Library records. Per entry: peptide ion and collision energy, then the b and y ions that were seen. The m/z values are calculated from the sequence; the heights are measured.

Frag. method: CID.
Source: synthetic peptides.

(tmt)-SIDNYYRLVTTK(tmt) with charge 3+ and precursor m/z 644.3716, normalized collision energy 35
317.20 2 b1
376.28 5 y1
430.29 2 b2
473.82 2 y6^2+
477.32 6 y2
545.31 47 b3
555.35 2 y7^2+
571.30 19 b7^2+
578.37 18 y3
627.84 5 b8^2+
636.88 2 y8^2+
659.36 4 b4
677.44 15 y4
693.90 100 y9^2+
727.90 2 b10^2+
751.41 5 y10^2+
778.42 5 b11^2+
790.52 9 y5
807.96 8 y11^2+
822.42 10 b5
985.48 2 b6

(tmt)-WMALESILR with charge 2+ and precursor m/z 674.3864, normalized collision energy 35
288.20 3 y2
401.29 3 y3
416.25 46 b1
488.32 99 y4
547.29 33 b2
617.36 16 y5
618.33 44 b3
730.45 23 y6
731.41 43 b4
801.48 49 y7
860.45 100 b5
932.52 84 y8
947.49 39 b6
1060.57 26 b7
1173.65 38 b8

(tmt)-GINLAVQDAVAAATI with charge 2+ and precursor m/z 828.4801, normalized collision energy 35
446.26 18 y5
514.32 18 b3
627.40 18 b4
698.44 36 b5
731.39 27 y8
797.51 73 b6
859.45 9 y9
925.57 36 b7
1040.59 18 b8
1111.63 27 b9
1210.70 100 b10
1281.74 73 b11
1352.77 45 b12

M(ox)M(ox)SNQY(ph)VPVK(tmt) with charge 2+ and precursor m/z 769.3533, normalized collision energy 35
295.08 4 b2
376.28 21 y1
382.11 1 b3
475.34 2 y2
496.15 3 b4
572.40 100 y3
578.80 1 y7^2+
622.32 2 y8^2+
624.21 5 b5
671.47 19 y4
695.84 2 y9^2+
867.24 8 b6
914.49 8 y5
966.31 40 b7
1042.55 2 y6
1156.60 3 y7
1162.43 10 b9
1243.63 5 y8

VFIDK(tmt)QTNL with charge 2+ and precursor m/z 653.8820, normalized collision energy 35
246.14 9 y2
247.14 18 b2
347.19 11 y3
360.23 5 b3
416.76 3 y5^2+
474.27 4 y6^2+
475.25 21 y4
480.79 6 b6^2+
530.81 80 y7^2+
588.33 100 b8^2+
604.35 13 y8^2+
832.51 46 y5
947.54 41 y6
960.57 37 b6
1060.62 15 y7
1061.62 34 b7

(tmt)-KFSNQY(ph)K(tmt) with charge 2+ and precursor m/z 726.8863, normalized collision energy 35
353.71 2 b4^2+
358.27 3 b1
376.28 32 y1
431.21 5 y4^2+
505.33 100 b2
539.25 7 b6^2+
548.26 4 y6^2+
592.37 29 b3
619.31 23 y2
706.41 58 b4
747.36 4 y3
834.47 15 b5
861.41 24 y4
948.44 96 y5
1077.50 37 b6
1095.51 27 y6

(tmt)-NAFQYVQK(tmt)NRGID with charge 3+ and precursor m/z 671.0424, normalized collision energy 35
230.63 68 y4^2+
247.13 5 y2
287.65 11 y5^2+
344.21 32 b1
415.25 47 b2
460.25 11 y4
466.28 16 y6^2+
530.31 21 y7^2+
562.32 58 b3
574.29 47 y5
579.84 53 y8^2+
690.38 100 b4
719.42 68 b8^2+
725.40 26 y10^2+
776.44 63 b9^2+
798.94 32 y11^2+
834.46 90 y12^2+
853.44 90 b5
854.49 37 b10^2+
883.00 47 b11^2+
931.55 26 y6
952.51 26 b6
1059.61 11 y7
1080.57 16 b7
1158.68 5 y8

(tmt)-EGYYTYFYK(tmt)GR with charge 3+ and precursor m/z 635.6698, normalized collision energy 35
232.14 4 y2
295.20 4 y3^2+
359.21 19 b1
376.73 32 y4^2+
416.23 10 b2
450.27 18 y5^2+
531.80 26 y6^2+
579.30 58 b3
582.32 25 y7^2+
589.40 19 y3
663.86 14 y8^2+
742.36 41 b4
745.39 13 y9^2+
752.46 21 y4
773.90 100 y10^2+
837.43 40 b9^2+
843.41 43 b5
865.95 75 b10^2+
899.53 17 y5
1006.47 25 b6
1062.59 6 y6
1153.54 14 b7
1163.64 5 y7
1316.60 2 b8
1326.70 4 y8

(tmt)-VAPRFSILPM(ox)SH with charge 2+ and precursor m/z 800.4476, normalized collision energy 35
329.24 8 b1
400.28 8 b2
487.20 33 y4
679.40 8 b10^2+
722.91 33 b11^2+
1000.61 17 b7
1113.70 100 b8
1200.62 8 y10
1271.66 8 y11
1444.82 8 b11

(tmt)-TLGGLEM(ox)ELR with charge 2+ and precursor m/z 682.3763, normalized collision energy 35
288.20 100 y2
331.22 26 b1
417.25 4 y3
444.30 27 b2
501.32 18 b3
558.34 10 b4
564.28 28 y4
671.43 27 b5
693.32 2 y5
800.47 87 b6
806.41 3 y6
863.43 8 y7
920.45 32 y8
947.51 8 b7
1033.53 26 y9
1076.55 80 b8
1189.63 24 b9